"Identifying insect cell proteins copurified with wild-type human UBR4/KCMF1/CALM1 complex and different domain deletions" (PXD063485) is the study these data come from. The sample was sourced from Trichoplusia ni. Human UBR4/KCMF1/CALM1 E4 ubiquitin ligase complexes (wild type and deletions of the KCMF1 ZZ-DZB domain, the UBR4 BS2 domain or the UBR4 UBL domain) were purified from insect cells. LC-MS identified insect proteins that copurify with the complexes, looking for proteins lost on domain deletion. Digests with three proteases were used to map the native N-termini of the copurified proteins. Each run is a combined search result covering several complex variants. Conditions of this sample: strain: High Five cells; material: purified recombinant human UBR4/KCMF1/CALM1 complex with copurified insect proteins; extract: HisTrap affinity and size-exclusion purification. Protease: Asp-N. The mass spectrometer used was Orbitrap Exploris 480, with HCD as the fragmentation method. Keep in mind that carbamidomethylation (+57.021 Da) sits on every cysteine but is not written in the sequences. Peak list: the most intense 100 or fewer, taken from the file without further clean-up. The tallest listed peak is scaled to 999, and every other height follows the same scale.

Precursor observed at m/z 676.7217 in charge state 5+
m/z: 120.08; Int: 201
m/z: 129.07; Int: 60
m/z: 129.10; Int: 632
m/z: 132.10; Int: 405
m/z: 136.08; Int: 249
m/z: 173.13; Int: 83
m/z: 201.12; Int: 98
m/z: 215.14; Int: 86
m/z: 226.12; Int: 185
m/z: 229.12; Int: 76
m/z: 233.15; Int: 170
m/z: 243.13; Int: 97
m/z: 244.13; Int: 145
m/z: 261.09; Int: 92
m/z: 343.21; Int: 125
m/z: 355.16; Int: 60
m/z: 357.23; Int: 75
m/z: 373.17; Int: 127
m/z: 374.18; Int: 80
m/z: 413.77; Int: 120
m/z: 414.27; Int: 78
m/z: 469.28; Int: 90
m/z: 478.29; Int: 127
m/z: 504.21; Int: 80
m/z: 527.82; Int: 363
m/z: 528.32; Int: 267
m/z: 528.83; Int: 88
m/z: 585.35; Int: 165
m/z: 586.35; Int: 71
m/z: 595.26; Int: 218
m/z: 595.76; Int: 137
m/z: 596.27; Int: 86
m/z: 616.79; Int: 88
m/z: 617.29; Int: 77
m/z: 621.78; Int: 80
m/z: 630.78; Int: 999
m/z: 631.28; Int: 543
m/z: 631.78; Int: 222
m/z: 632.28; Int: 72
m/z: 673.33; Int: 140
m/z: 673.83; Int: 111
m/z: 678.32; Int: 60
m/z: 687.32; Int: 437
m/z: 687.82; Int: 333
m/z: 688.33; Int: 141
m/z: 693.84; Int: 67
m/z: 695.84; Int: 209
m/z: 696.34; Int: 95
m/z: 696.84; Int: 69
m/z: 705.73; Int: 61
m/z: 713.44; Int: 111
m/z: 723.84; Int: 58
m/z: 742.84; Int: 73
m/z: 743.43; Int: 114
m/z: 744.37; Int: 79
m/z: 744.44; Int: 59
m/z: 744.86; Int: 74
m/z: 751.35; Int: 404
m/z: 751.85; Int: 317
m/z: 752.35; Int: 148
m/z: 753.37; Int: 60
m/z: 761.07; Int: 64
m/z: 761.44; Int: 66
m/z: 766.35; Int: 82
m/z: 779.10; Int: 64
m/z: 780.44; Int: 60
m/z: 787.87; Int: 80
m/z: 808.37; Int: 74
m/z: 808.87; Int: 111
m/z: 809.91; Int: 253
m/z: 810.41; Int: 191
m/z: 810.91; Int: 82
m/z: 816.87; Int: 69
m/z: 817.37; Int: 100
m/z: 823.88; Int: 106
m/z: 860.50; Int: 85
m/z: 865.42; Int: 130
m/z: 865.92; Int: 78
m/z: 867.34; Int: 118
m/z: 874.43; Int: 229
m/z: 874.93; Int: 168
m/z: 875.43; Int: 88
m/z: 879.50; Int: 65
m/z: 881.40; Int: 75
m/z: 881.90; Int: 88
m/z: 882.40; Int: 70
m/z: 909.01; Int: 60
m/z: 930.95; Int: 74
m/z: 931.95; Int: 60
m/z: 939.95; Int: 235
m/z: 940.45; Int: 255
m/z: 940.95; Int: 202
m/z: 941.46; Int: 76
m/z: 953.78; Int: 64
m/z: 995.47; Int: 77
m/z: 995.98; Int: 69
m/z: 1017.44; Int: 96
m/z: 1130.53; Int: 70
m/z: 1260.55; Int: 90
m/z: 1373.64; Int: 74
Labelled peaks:
b11^2	630.78
b11^2 13C	631.28
b12^2	687.32
y1	132.10
b13^2	751.35
b12^2 13C	687.82
b13^2 13C	751.85
y15^2 13C	940.45
y13^2	809.91
y15^2	939.95
y14^2	874.43
b11^2 13C2	631.78
b10^2	595.26
y15^2 13C2	940.95
y13^2 13C	810.41
b2-18	226.12
y2	233.15
y14^2 13C	874.93
b13^2 13C2	752.35
b2	244.13
b12^2 13C2	688.33
b10^2 13C	595.76
y14-18^2	865.42
b3	373.17
b14^2 13C	817.37
internal EL	243.13
internal EM	261.09
b11	1260.55
y14^2 13C2	875.43
b15^2 13C	881.90
y2-18	215.14
b10^2 13C2	596.27
y13^2 13C2	810.91
internal MEL	374.18
b4	504.21
b11-18^2	621.78
y12-18^2	744.37
y14-18^2 13C	865.92
y16-17^2	995.47
y15^2 13C3	941.46
b15^2	881.40
y15-18^2	930.95
y12-18^2 13C	744.86
b12	1373.64
b13-17^2	742.84
b11^2 13C3	632.28
b15^2 13C2	882.40
b14^2	816.87
y16-17^2 13C	995.98
y12^2	753.37
b3-18	355.16
Leading candidate: DKEMAEERAEALQMELEQCREKLEEATL
Estimated probability: 90%
Modified residues: only the fixed ones; Chemical formula: C138H231N39O53S3; Precursor error: -0.6 ppm; Bond coverage: 12 of 27; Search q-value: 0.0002; Source protein: Dynactin subunit 1 (LOC113492373, A0A7E5VBP3); Position in protein: 305-332; Taxon: Trichoplusia ni; Stretches of unproven order: D1-K2, A5-E10, E17-A26